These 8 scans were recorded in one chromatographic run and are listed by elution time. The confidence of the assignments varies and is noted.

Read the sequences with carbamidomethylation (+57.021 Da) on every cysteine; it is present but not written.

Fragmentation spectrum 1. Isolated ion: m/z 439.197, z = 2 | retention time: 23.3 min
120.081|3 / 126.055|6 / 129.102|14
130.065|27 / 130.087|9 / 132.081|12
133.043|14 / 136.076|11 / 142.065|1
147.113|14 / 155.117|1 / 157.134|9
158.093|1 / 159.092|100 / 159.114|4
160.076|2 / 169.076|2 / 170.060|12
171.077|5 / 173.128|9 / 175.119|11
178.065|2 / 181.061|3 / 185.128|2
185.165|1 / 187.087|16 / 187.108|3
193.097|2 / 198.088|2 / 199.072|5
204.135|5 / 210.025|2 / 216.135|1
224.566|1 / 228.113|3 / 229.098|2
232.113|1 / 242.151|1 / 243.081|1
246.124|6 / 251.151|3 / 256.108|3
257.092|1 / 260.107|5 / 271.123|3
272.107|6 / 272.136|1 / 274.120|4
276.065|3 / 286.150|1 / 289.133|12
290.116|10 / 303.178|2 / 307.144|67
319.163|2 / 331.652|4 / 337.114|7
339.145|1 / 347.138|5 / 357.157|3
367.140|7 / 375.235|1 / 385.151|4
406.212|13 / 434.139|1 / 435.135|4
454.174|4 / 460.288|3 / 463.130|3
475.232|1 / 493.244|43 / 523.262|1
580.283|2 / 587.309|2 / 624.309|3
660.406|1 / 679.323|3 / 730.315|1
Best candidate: [-17.0265]-QSWSVCK - 0.99
Ion assignments: y1-H2O = 129.102 | y1-NH3 = 130.087 | Imm-C(cam) = 133.043 | y1 = 147.113 | Imm-W = 159.092 | int SV-CO = 159.114 | a2 = 171.077 | b2-H2O = 181.061 | int SV = 187.108 | b2 = 199.072 | int VC-CO = 232.113 | int SW-CO = 246.124 | int SW-H2O = 256.108 | int VC = 260.107 | int SW = 274.120 | y2-H2O = 289.133 | y2-NH3 = 290.116 | y2 = 307.144 | y5-NH3++ = 331.652 | int SVC = 347.138 | a3 = 357.157 | b3-H2O = 367.140 | b3 = 385.151 | y3 = 406.212 | b4-H2O = 454.174 | y4-H2O = 475.232 | y4 = 493.244 | y5 = 679.323

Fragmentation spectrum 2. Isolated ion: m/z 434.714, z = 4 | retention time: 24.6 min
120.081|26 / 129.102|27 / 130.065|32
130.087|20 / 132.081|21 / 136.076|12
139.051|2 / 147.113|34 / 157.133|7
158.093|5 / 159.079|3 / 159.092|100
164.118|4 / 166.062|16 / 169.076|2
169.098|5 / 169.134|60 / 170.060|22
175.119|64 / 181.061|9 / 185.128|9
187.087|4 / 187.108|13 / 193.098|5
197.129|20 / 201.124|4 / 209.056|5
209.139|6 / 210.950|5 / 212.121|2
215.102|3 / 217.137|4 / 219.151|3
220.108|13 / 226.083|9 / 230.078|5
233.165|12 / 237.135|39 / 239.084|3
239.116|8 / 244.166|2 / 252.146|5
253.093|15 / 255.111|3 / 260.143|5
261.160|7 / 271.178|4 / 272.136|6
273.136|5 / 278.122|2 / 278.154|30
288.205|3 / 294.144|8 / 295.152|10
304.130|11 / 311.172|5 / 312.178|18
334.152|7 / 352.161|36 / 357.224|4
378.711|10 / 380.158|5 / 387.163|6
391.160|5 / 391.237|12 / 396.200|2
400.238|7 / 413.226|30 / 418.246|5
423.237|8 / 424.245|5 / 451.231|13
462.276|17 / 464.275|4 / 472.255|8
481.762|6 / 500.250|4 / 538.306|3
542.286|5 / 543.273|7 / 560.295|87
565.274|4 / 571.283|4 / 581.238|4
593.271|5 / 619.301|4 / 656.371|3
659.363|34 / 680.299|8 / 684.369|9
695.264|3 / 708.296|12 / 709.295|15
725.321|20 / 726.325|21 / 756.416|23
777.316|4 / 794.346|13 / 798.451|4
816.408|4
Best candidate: VHDVNDNWPVFTHR - 0.99
Ion assignments: Imm-F = 120.081 | y1-NH3 = 158.093 | Imm-W = 159.092 | int PV-CO = 169.134 | y1 = 175.119 | int DV-CO = 187.108 | int PV = 197.129 | a2 = 209.139 | int DV = 215.102 | int ND = 230.078 | b2 = 237.135 | int TH = 239.116 | int HD = 253.093 | y4-NH3++ = 272.136 | y2-NH3 = 295.152 | y2 = 312.178 | b3-H2O = 334.152 | b3 = 352.161 | y6++ = 378.711 | y3-NH3 = 396.200 | y3 = 413.226 | a4 = 423.237 | b4 = 451.231 | y4-H2O = 542.286 | y4-NH3 = 543.273 | y4 = 560.295 | b5 = 565.274 | y5 = 659.363 | b6 = 680.299 | y6 = 756.416 | b7-NH3 = 777.316 | b7 = 794.346

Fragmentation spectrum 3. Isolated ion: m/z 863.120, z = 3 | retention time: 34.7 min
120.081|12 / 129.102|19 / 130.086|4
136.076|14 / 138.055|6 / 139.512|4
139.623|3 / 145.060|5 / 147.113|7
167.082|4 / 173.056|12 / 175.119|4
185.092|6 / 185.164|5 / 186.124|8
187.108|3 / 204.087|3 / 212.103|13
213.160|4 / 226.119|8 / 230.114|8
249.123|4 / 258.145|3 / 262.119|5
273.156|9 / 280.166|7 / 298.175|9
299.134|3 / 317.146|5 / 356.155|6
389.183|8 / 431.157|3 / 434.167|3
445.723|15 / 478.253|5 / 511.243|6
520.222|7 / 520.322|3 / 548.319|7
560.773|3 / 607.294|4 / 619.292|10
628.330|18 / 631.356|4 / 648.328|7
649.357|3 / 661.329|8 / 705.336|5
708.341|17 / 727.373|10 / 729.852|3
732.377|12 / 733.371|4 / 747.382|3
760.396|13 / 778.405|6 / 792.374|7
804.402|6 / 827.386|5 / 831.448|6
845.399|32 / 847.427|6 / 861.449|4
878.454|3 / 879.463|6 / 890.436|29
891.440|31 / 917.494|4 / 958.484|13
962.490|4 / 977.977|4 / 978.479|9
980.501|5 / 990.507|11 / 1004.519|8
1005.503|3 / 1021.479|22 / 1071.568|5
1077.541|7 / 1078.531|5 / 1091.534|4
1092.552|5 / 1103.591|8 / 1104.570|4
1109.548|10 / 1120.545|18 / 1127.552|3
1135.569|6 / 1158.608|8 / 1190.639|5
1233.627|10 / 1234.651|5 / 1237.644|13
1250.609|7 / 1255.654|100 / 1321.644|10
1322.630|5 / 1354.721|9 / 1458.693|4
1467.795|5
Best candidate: unidentified

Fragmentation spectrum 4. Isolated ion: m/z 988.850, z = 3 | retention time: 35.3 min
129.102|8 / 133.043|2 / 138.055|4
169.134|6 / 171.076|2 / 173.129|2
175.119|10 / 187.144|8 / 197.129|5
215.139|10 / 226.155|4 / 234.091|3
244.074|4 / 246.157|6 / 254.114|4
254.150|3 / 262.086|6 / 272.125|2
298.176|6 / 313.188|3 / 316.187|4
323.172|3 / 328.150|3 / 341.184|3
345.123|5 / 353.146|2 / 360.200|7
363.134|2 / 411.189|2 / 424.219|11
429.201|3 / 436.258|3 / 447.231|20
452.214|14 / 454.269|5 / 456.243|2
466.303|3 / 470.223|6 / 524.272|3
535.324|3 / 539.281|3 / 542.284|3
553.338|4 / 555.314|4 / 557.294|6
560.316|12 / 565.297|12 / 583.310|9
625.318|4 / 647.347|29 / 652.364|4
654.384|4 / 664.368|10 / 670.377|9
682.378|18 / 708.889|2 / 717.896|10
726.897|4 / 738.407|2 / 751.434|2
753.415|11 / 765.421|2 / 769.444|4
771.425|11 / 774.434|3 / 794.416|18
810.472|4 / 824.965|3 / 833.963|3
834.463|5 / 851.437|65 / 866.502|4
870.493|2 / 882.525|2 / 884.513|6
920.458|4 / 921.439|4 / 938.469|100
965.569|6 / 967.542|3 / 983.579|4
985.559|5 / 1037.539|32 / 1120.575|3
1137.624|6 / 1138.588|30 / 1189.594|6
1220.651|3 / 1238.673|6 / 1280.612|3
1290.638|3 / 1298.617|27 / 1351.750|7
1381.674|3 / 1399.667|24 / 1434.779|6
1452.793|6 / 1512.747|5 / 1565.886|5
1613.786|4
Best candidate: ESGPVLVKPTETLTLTCTVSGFSLSNAR - 0.99
Ion assignments: Imm-C(cam) = 133.043 | int PV-CO = 169.134 | y1 = 175.119 | int TL-CO = 187.144 | int PV = 197.129 | int TL = 215.139 | int KP = 226.155 | int TC-CO = 234.091 | int TC-H2O = 244.074 | y2 = 246.157 | int GPV = 254.150 | int TC = 262.086 | int TLT-H2O = 298.176 | int TLT = 316.187 | int PTE = 328.150 | int SGPV = 341.184 | int TCT-H2O = 345.123 | b4-H2O = 353.146 | y3 = 360.200 | int TCT = 363.134 | int PTET = 429.201 | y4 = 447.231 | b5-H2O = 452.214 | b9++ = 454.269 | int KPTE = 456.243 | b5 = 470.223 | int PTETL = 542.284 | a6 = 555.314 | y5 = 560.316 | b6-H2O = 565.297 | b6 = 583.310 | y6 = 647.347 | a7 = 654.384 | b7-H2O = 664.368 | b7 = 682.378 | b14-H2O++ = 717.896 | b14++ = 726.897 | b15-H2O++ = 774.434 | y7 = 794.416 | b8 = 810.472 | b16-H2O++ = 824.965 | b16++ = 833.963 | b16++ M+1 = 834.463 | y8 = 851.437 | y9-H2O = 920.458 | y9-NH3 = 921.439 | y9 = 938.469 | y10 = 1037.539 | b11 = 1137.624 | y11 = 1138.588 | b12-H2O = 1220.651 | b12 = 1238.673 | y12-H2O = 1280.612 | y12 = 1298.617 | b13 = 1351.750 | y13 = 1399.667 | b14-H2O = 1434.779 | b14 = 1452.793 | y14 = 1512.747 | b15 = 1565.886 | y15 = 1613.786

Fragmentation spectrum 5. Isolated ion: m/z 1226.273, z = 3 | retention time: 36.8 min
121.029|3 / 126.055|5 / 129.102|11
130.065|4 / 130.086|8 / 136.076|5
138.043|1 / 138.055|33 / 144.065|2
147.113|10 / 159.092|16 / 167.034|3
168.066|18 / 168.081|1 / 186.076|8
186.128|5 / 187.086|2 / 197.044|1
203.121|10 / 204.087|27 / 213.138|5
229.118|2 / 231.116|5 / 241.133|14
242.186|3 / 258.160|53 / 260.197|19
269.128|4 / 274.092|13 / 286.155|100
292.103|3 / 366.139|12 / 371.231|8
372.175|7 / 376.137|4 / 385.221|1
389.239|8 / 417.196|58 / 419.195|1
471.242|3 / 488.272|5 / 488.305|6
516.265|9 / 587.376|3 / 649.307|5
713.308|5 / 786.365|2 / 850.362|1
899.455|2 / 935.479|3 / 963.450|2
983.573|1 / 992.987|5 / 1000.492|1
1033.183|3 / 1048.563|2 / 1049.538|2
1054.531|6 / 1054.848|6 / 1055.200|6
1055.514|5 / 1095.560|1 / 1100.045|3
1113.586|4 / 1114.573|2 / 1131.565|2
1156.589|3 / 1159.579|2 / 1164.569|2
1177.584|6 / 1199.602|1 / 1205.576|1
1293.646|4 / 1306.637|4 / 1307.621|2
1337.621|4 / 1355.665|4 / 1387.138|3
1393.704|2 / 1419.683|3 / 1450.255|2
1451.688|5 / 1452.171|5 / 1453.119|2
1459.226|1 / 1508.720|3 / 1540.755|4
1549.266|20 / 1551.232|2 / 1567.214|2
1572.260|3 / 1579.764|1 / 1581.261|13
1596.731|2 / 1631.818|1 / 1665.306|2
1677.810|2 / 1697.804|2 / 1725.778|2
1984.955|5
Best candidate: WVMVPM[+15.9949]MSLHHLTIPYFRDEELSCTVVELK - 0.90; WVMVPMM[+15.9949]SLHHLTIPYFRDEELSCTVVELK - 0.10
Ion assignments for the first candidate: y1-H2O = 129.102 | y1-NH3 = 130.086 | Imm-Y = 136.076 | y1 = 147.113 | Imm-W = 159.092 | int VM-CO = 203.121 | int VE = 229.118 | int VM = 231.116 | y2-H2O = 242.186 | a2 = 258.160 | y2 = 260.197 | b2 = 286.155 | y3-H2O = 371.231 | int EEL = 372.175 | int PM[+15.9949]M = 376.137 | y3 = 389.239 | b3 = 417.196 | y4 = 488.305 | b4 = 516.265 | y5 = 587.376 | int PM[+15.9949]MSLH = 713.308 | y8 = 935.479 | y16++ = 992.987 | y9 = 1048.563 | y17++ = 1049.538 | y18++ = 1100.045 | y19++ = 1156.589 | b10-CH4SO = 1164.569 | b19-NH3++ = 1177.584 | y21++ = 1293.646 | y11 = 1306.637 | y23++ = 1393.704 | y24-H2O++ = 1450.255 | y24++ = 1459.226 | y26-CH4SO++ = 1549.266 | y26-H2O++ = 1572.260 | b13 = 1579.764 | y26++ = 1581.261 | y16 = 1984.955

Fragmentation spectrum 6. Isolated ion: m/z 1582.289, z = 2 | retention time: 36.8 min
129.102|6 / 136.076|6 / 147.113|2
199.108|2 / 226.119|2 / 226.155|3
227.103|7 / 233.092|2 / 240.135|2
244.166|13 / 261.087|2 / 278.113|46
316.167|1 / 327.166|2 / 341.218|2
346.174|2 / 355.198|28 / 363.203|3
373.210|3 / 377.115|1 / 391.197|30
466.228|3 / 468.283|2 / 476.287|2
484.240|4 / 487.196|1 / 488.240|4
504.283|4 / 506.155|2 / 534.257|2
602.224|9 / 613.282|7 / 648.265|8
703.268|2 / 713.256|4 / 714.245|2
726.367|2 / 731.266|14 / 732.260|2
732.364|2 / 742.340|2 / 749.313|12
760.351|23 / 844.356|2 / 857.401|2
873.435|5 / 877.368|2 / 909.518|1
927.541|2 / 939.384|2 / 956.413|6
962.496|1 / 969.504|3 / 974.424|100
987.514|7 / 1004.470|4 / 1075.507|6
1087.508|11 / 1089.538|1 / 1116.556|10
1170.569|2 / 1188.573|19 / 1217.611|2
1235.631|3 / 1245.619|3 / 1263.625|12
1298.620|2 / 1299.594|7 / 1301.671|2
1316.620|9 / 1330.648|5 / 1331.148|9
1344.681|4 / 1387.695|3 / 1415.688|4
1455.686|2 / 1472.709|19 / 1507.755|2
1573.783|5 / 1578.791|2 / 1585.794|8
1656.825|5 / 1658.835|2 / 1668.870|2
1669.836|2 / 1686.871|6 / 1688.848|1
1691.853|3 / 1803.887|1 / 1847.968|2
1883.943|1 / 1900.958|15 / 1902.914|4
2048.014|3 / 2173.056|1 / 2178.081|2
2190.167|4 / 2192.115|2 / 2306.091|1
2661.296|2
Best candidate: YNILPEKEEFPFALGVQTLPQTCDEPK - 0.99
Ion assignments: y1-H2O = 129.102 | Imm-Y = 136.076 | y1 = 147.113 | int PE-CO = 199.108 | int PQ = 226.119 | y2-H2O = 226.155 | int PE = 227.103 | y2 = 244.166 | b2-NH3 = 261.087 | b2 = 278.113 | int PFA = 316.167 | int PQT = 327.166 | int NIL = 341.218 | y3-H2O = 355.198 | a3 = 363.203 | y3 = 373.210 | int TCD = 377.115 | b3 = 391.197 | int LPEK = 468.283 | a4 = 476.287 | int PEKE = 484.240 | int PQTC = 487.196 | y4 = 488.240 | b4 = 504.283 | int TCDE = 506.155 | int KEEF = 534.257 | int PQTCD = 602.224 | int PEKEE = 613.282 | y5 = 648.265 | int PQTCDE = 731.266 | y6 = 749.313 | int PEKEEF = 760.351 | y7 = 877.368 | y8-H2O = 956.413 | b8-H2O = 969.504 | y8 = 974.424 | b8 = 987.514 | y9 = 1087.508 | b9 = 1116.556 | y10-H2O = 1170.569 | y10 = 1188.573 | y21++ = 1217.611 | a10 = 1235.631 | b10-H2O = 1245.619 | b10 = 1263.625 | y11-H2O = 1298.620 | y11-NH3 = 1299.594 | y11 = 1316.620 | y23++ = 1330.648 | y23++ M+1 = 1331.148 | b24-NH3++ = 1387.695 | y12 = 1415.688 | y13-NH3 = 1455.686 | y13 = 1472.709 | b12 = 1507.755 | precursor-NH3++ = 1573.783 | b13 = 1578.791 | y14 = 1585.794 | y15 = 1656.825 | b14 = 1691.853 | y16 = 1803.887 | b16 = 1847.968 | y17-NH3 = 1883.943 | y17 = 1900.958 | y18 = 2048.014 | b19 = 2190.167 | y20 = 2306.091

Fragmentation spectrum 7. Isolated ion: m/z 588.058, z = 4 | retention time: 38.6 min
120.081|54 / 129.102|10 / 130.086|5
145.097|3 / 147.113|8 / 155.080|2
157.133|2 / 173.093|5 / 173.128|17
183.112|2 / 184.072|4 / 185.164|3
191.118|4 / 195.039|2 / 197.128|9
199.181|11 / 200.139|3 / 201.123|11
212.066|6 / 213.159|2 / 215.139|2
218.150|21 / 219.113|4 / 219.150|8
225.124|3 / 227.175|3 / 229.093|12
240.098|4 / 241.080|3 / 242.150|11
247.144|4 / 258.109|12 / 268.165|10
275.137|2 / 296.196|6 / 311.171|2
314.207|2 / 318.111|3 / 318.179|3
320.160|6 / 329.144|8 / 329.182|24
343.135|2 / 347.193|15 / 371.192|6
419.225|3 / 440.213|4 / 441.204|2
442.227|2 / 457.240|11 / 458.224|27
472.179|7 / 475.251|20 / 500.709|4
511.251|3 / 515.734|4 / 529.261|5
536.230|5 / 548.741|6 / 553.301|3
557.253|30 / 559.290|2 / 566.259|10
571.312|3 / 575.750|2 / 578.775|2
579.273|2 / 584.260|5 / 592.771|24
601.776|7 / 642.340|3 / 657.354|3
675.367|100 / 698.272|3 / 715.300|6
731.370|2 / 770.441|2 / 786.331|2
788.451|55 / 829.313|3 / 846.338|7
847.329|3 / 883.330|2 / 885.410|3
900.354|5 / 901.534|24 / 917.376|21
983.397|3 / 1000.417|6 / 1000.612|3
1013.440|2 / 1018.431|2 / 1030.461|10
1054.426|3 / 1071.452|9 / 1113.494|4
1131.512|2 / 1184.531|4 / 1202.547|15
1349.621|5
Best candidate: NNNEKDMALTAFVLISLQEAK - 0.99
Ion assignments: Imm-F = 120.081 | y1-H2O = 129.102 | y1-NH3 = 130.086 | int TA-CO = 145.097 | y1 = 147.113 | int TA-H2O = 155.080 | int TA = 173.093 | int VL-CO = 185.164 | int AF-CO = 191.118 | int LT-H2O = 197.128 | int LI-CO = 199.181 | y2-H2O = 200.139 | y2-NH3 = 201.123 | b2-NH3 = 212.066 | int VL = 213.159 | int LT = 215.139 | y2 = 218.150 | int AF = 219.113 | int FV-CO = 219.150 | int LI = 227.175 | b2 = 229.093 | int QE-H2O = 240.098 | int LQ = 242.150 | int FV = 247.144 | int QE = 258.109 | int LIS-H2O = 296.196 | int LIS = 314.207 | int DMA = 318.111 | int AFV = 318.179 | int TAF = 320.160 | int QEA = 329.144 | y3-H2O = 329.182 | b3 = 343.135 | y3 = 347.193 | int LQE = 371.192 | int LQEA = 442.227 | y4-H2O = 457.240 | y4-NH3 = 458.224 | b4 = 472.179 | y4 = 475.251 | b9++ = 515.734 | b10-H2O++ = 557.253 | b10++ = 566.259 | y5-NH3 = 571.312 | b11-H2O++ = 592.771 | b11++ = 601.776 | y6-H2O = 657.354 | y6 = 675.367 | b6-NH3 = 698.272 | b6 = 715.300 | y7-H2O = 770.441 | y7 = 788.451 | b7-NH3 = 829.313 | b7 = 846.338 | b8-NH3 = 900.354 | y8 = 901.534 | b8 = 917.376 | y9 = 1000.612 | b9-NH3 = 1013.440 | b9 = 1030.461 | b10-H2O = 1113.494 | b10 = 1131.512 | b11-H2O = 1184.531 | b11 = 1202.547 | b12 = 1349.621

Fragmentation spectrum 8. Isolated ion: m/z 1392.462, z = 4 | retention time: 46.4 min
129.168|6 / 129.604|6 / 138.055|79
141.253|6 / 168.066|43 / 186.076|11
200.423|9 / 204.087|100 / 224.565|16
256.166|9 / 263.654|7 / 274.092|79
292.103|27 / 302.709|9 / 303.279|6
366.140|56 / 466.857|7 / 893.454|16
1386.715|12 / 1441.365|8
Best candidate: no reliable match

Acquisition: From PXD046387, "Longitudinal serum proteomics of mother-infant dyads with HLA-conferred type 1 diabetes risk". Species: Homo sapiens. Experimental condition: material: serum; clinical group: HLA-conferred type 1 diabetes risk. Proteins were proteolysed with trypsin. Mass spectrometer: Q Exactive HF. Fragmentation method: HCD.